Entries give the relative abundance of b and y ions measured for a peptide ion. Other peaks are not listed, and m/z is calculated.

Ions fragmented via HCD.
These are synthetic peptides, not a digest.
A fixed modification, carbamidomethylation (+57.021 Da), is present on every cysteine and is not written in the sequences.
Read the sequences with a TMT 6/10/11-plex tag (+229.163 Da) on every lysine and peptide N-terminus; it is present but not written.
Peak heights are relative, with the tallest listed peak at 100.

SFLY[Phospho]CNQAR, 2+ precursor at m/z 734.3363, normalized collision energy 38
175.119 100 y1
246.156 24 y2
317.202 73 b1
374.215 17 y3
464.271 44 b2
488.258 9 y4
577.355 80 b3
648.288 9 y5
820.384 58 b4
891.318 18 y6
980.415 14 b5
1004.402 16 y7
1094.458 15 b6
1151.470 23 y8
1222.516 8 b7

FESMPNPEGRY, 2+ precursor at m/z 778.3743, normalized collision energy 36
182.081 31 y1
338.182 5 y2
377.239 28 b1
395.204 58 y3
506.281 48 b2
593.313 84 b3
621.299 24 y5
724.354 100 b4
821.406 7 b5
832.395 56 y7
935.449 69 b6
963.435 13 y8
1050.467 43 y9
1179.510 23 y10
1218.566 10 b9

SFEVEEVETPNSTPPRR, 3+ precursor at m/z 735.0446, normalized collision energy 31
175.119 25 y1
263.166 25 y4^2
462.754 50 y8^2
513.278 100 y9^2
593.313 25 b3
627.333 50 y11^2
691.855 25 y12^2
692.382 50 b4
713.405 25 y6
821.424 50 b5
924.501 25 y8
950.467 100 b6
1015.007 50 b16^2
1049.535 25 b7
1178.578 50 b8
1279.625 25 b9